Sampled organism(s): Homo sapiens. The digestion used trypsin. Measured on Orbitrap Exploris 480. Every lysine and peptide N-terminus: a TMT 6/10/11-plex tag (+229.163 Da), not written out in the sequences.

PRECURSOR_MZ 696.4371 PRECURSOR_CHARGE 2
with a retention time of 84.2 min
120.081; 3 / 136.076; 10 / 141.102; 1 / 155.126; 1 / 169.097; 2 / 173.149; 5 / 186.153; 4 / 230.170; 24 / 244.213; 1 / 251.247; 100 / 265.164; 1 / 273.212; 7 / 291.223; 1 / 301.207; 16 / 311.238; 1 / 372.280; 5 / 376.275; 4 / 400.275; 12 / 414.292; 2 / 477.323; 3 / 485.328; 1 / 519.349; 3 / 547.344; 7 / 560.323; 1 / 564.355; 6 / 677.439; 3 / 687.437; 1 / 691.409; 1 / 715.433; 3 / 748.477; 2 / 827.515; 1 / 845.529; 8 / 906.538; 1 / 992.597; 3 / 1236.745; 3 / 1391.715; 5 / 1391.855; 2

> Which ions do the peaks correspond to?
y(1) (376.28), y(2) (477.32), y(3) (564.36), y(4) (677.44), y(5) (748.48), y(6) (845.53), y(7) (992.60), b(1) (301.21), b(2) (400.28), b(3) (547.34), b(5) (715.43), y(6)-H2O (827.52), a(1) (273.21), a(2) (372.28), a(3) (519.35), p-H2O++ (687.44), imm(F) (120.08), cleaved tag (230.17)

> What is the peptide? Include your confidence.
* AVFPAISTK (99%)

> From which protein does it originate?
Polymeric immunoglobulin receptor (PIGR, P01833), residues 11 to 19.

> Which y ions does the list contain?
y1, y2, y3, y4, y5, y6 and y7.

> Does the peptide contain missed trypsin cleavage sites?
No.